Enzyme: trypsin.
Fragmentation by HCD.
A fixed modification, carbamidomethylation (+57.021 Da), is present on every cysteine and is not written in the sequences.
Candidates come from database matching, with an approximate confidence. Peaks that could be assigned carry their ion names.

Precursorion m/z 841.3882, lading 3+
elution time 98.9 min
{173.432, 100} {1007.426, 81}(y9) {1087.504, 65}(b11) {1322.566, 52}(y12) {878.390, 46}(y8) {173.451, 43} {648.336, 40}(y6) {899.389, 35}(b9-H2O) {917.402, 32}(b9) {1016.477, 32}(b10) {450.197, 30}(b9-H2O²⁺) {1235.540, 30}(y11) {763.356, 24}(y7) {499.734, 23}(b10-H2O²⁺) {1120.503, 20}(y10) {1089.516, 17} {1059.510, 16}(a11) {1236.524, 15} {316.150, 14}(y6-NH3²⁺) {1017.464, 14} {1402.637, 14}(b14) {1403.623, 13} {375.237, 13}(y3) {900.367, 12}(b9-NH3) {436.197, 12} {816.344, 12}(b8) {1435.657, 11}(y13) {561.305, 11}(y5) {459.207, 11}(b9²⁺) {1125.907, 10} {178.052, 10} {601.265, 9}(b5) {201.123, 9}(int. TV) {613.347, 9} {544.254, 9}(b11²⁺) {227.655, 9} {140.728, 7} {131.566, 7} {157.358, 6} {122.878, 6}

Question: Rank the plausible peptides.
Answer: ERAEDGTGTVAISDIEDDSGELSR
Match probability: 99%
Also possible: none found

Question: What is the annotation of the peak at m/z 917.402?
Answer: m/z 917.402 is due to b9, that is, the first 9 residues (ERAEDGTGT), charge 1+.